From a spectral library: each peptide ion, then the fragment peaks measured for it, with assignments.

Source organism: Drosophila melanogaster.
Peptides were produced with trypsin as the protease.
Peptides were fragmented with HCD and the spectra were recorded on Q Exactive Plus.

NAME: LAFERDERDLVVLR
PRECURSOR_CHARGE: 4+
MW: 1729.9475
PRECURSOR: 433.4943
mz	Relative	Annotation
120.081	9	Imm-F
157.134	18	a2
158.092	2	y1-NH3
175.119	12	y1
185.129	6	b2
185.165	2
191.118	3
200.140	3
288.203	3	y2
304.161	2
387.271	7	y3
424.246	7	y10^3
435.780	7	y7^2
461.723	3
467.260	4	y11^3
474.712	3
476.262	2
486.340	5	y4
491.296	4	y8-H2O^2
500.301	75	y8^2
510.232	4
510.608	3
516.283	69	y12^3
534.290	3
539.962	100	y13^3
547.299	2
548.247	13	int FERD
566.772	4	b9^2
580.790	3
599.425	4	y5
616.308	2
619.284	26
630.325	2
637.309	2
665.844	4
691.874	6	y11-NH3^2
714.453	2	y6
722.385	3	b12^2
722.886	3	b12^2 iso1
765.411	2	y12-NH3^2
//
Match probability: 99%

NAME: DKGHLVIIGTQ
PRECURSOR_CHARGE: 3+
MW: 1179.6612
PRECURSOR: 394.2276
mz	Relative	Annotation
84.045	35	Imm-Q-NH3
84.081	12	Imm-K-NH3
86.097	100	Imm-L/I
97.169	6
101.071	11	Imm-Q
102.056	14
110.072	6	Imm-H
120.081	15
129.102	17
130.050	53	y1-NH3
130.086	5
136.076	6
141.066	6	int GT-H2O
143.118	8	int IG-CO
147.077	39	y1
147.113	6
159.077	5	int GT
171.113	4	int IG
175.119	9
185.165	4
199.181	7
270.108	4
276.151	4	b5^2
311.687	5
323.202	8
325.685	13	b6^2
329.194	8
330.203	4
368.230	7
382.227	17	b7^2
382.549	8
410.738	4
438.210	10	b4
438.769	5	b8^2
467.281	5	b9^2
542.256	5
551.294	7	b5
650.362	14	b6
763.447	15	b7
820.467	7
//
Match probability: 99%

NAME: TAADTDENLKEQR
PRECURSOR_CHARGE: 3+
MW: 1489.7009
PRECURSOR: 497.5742
mz	Relative	Annotation
110.072	10
115.087	5	int AA-CO
127.087	5
129.066	8
129.102	14
136.076	8
143.082	7	int AA
145.097	100	a2
147.077	6
147.113	9
159.077	9
173.092	53	b2
175.119	21	y1
199.181	30
217.082	11	int DT
224.578	11
227.176	17
244.129	6	b3
303.178	19	y2
320.164	13
375.682	11
384.685	12
401.215	16
402.800	6
432.220	8	y3
441.228	22
442.653	22
458.748	20	y7^2
516.763	5
538.276	7
560.315	14	y4
566.784	33	y9^2
624.299	26	y10^2
639.322	11
650.810	11	y11-H2O^2
659.816	95	y11^2
695.334	10	y12^2
768.365	43
881.446	11
1031.511	6	y8
//
Match probability: 99%

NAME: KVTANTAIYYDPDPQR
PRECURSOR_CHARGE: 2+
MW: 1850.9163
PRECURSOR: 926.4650
mz	Relative	Annotation
129.102	21
137.846	4
147.113	4
175.119	10	y1
183.150	5
228.171	9	b2
329.219	5	b3
372.260	5
400.230	100	y3
441.210	4
497.272	7	b5-NH3
566.333	3
598.322	5	b6-NH3
612.310	91	y5
615.346	7	b6
619.314	3
686.385	8	b7
727.337	8	y6
744.204	3
744.271	4
799.467	21	b8
874.456	5
890.400	11	y7
917.461	12	parent-H2O^2
917.955	15	parent-NH3^2
958.544	4
962.535	7	b9
980.487	4
1053.464	30	y8
1085.159	4
1125.595	5	b10
1143.578	4
1166.547	18	y9
1237.581	14	y10
1240.620	44	b11
1338.633	11	y11
1452.692	32	b13
1465.384	4
1523.717	11	y13
1624.762	17	y14
//
Match probability: 99%

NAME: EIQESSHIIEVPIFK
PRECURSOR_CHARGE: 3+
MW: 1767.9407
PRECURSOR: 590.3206
mz	Relative	Annotation
129.066	24
129.102	21	y1-H2O
130.086	13	y1-NH3
136.076	10
147.113	25	y1
197.129	100	int VP
211.144	10	int PI
215.139	81	a2
225.098	10	int SH
225.123	26	b2-H2O
241.082	9
242.150	9	int IQ
243.134	12	b2
252.663	11	y4^2
258.108	12	int QE
294.181	44	y2
312.130	13	int SSH
353.182	28	b3-H2O
465.760	17
503.609	13
504.318	62	y4
548.331	15	y9^2
552.204	11
554.257	10
587.352	10
603.385	15	y5
635.364	32	y11^2
665.288	10
667.341	9
690.880	21	y12-H2O^2
699.886	38	y12^2
732.430	28	y6
754.909	21	y13-H2O^2
755.403	73	y13-NH3^2
763.915	19	y13^2
845.513	46	y7
870.542	12
907.418	13	b8-NH3
958.598	19	y8
1006.484	12
//
Match probability: 99%